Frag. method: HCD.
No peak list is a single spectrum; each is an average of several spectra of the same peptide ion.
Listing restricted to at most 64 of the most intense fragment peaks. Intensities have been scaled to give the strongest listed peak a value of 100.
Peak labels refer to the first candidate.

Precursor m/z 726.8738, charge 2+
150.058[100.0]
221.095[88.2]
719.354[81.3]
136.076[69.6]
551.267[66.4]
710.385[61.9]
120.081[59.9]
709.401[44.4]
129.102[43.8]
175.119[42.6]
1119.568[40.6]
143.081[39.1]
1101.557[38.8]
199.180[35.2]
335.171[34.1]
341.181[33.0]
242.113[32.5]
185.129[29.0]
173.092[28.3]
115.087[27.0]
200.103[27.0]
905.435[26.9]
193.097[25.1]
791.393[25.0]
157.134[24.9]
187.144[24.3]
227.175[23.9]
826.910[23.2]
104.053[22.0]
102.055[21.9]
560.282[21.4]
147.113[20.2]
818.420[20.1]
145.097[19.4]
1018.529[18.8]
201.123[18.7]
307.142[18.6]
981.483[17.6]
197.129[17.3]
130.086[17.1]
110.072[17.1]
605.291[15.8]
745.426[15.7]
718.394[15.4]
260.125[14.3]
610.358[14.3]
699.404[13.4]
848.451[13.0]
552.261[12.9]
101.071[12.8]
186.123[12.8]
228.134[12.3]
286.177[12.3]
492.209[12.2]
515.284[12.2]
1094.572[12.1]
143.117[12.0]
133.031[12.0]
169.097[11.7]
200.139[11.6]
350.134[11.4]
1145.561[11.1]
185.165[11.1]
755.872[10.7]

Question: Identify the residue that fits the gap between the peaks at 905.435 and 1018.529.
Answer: The gap amounts to 113.094; the matching residue is leucine or isoleucine (L/I) at residue mass 113.084.

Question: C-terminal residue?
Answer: Methionine (M).

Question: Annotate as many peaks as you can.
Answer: [(150.058, "y(1)"), (221.095, "y(2)"), (848.451, "y(8)"), (143.081, "b(2)"), (200.103, "b(3)"), (492.209, "b(5)"), (605.291, "b(6)"), (905.435, "b(9)"), (1018.529, "b(10)"), (1119.568, "b(11)"), (560.282, "b(11)²⁺"), (1101.557, "b(11)-H2O"), (115.087, "a(2)"), (286.177, "int. TLA"), (350.134, "int. GYE"), (102.055, "imm. E"), (104.053, "imm. M"), (136.076, "imm. Y")]

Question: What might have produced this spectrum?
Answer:
#1 AAGYELGKDITLAM - confident